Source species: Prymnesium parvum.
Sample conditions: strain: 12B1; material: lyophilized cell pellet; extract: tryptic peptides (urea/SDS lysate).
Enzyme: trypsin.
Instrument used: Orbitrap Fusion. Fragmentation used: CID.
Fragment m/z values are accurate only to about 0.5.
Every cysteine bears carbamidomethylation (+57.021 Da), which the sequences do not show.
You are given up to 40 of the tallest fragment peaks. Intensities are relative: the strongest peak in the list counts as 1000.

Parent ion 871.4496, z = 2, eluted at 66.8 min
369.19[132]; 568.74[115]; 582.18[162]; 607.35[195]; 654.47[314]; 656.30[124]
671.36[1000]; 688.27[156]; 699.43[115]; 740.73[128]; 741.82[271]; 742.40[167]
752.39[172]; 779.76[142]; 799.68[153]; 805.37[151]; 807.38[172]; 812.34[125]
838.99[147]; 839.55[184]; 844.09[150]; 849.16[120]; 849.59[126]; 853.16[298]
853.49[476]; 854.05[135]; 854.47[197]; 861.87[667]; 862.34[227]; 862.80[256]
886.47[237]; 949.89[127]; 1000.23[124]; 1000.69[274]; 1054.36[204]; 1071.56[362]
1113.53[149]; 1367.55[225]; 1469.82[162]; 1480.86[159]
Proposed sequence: MQLQQLNSQPAQISR
How sure: confident
Chemical formula: C72H124N24O24S
Monoisotopic mass: 1740.8941 Da
Precursor error: -5.4 ppm
Explained intensity: 39%
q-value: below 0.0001
Source protein: PAS domain-containing protein (AB1Y20_011889, A0AB34IJP2)
Protein's organism: Prymnesium parvum
Residues whose order the peaks leave open: M1-Q5, P10-Q12, S14-R15
Assigned peaks:
369.19[132] none; 568.74[115] none; 582.18[162] none; 607.35[195] none; 654.47[314] y6-NH3; 656.30[124] none
671.36[1000] y6; 688.27[156] none; 699.43[115] none; 740.73[128] none; 741.82[271] none; 742.40[167] b6
752.39[172] none; 779.76[142] none; 799.68[153] y7; 805.37[151] none; 807.38[172] none; 812.34[125] none
838.99[147] none; 839.55[184] b7-NH3; 844.09[150] none; 849.16[120] none; 849.59[126] none; 853.16[298] none
853.49[476] none; 854.05[135] none; 854.47[197] none; 861.87[667] none; 862.34[227] precursor-H2O^2; 862.80[256] none
886.47[237] y8; 949.89[127] none; 1000.23[124] none; 1000.69[274] y9; 1054.36[204] none; 1071.56[362] b9
1113.53[149] y10; 1367.55[225] b12; 1469.82[162] none; 1480.86[159] b13